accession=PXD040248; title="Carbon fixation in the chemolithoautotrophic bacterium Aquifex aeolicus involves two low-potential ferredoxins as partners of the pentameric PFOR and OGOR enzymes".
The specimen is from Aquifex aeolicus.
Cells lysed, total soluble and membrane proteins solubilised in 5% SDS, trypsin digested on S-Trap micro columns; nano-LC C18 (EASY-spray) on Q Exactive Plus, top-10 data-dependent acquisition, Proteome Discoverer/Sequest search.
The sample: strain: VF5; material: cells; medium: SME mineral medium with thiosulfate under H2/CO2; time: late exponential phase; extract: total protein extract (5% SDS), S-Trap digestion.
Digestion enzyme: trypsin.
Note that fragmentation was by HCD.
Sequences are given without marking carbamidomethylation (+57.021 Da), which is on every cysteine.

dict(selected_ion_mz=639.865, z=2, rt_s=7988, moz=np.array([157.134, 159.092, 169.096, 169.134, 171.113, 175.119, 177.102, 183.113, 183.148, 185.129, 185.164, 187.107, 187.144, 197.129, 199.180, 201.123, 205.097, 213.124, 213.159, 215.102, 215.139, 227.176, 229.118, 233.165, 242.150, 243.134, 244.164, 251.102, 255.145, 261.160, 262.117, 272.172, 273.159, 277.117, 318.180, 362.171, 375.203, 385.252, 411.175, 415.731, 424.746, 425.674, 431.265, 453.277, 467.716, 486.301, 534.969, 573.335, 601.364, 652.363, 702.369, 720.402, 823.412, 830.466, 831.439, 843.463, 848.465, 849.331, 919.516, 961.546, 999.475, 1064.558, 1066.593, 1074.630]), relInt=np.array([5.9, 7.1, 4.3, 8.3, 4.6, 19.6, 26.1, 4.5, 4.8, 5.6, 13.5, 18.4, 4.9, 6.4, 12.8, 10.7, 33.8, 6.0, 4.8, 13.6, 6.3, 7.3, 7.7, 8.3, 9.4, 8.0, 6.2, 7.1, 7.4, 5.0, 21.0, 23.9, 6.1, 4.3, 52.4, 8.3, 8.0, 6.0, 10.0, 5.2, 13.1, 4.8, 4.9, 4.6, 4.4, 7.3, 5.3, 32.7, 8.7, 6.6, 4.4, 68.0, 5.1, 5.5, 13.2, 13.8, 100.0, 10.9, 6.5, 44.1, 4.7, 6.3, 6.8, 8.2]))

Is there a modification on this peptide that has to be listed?
Negative.

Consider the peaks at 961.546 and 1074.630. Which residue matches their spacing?
The interval measures 113.084 and matches leucine or isoleucine (L/I), residue mass 113.084.

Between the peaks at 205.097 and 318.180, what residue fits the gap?
The residue mass of leucine or isoleucine (L/I) is 113.084, which matches the gap of 113.083.

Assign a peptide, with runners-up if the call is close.
GFLLQFSTLPR
Est. probability: 99%
Other possibilities: none close

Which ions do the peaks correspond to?
175.119 → y1
177.102 → a2
187.144 → int(TL-CO)
197.129 → int(TL-H2O)
199.180 → int(LL-CO)
205.097 → b2
215.139 → int(TL)
227.176 → int(LL)
233.165 → int(FL-CO)
242.150 → int(LQ)
255.145 → y2-NH3
261.160 → int(FL)
272.172 → y2
318.180 → b3
385.252 → y3
415.731 → y7-H2O++
431.265 → b4
486.301 → y4
573.335 → y5
720.402 → y6
831.439 → y7-NH3
848.465 → y7
961.546 → y8
1074.630 → y9

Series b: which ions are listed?
b2, b3 and b4.

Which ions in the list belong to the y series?
y1, y2, y3, y4, y5, y6, y7, y8 and y9.